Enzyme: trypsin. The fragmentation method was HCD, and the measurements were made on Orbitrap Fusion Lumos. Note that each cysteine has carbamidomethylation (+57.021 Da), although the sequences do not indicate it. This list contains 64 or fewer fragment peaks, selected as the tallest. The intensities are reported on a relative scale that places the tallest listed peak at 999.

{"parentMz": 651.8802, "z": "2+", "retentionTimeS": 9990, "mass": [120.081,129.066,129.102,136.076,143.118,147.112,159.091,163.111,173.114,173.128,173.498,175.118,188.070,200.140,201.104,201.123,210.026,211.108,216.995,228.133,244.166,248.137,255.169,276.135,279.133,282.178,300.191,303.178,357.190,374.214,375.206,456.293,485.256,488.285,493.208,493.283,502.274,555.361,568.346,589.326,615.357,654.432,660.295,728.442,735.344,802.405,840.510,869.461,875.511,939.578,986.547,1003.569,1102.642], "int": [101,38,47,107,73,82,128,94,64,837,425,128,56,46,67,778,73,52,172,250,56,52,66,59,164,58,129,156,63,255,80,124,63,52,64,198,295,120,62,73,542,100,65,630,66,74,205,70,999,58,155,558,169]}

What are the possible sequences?
SLVQFLLQAGAR [99%]

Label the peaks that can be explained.
120.08 = imm F, 129.07 = int(AG), 173.13 = a2, 175.12 = y1, 200.14 = int(VQ-CO), 201.12 = b2, 228.13 = int(VQ), 248.14 = int(QF-CO), 276.14 = int(QF), 282.18 = b3-H2O, 300.19 = b3, 303.18 = y3, 357.19 = y4-NH3, 374.21 = y4, 488.29 = int(LVQF), 502.27 = y5, 615.36 = y6, 728.44 = y7, 875.51 = y8, 986.55 = y9-NH3, 1003.57 = y9, 1102.64 = y10

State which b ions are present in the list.
b2 and b3.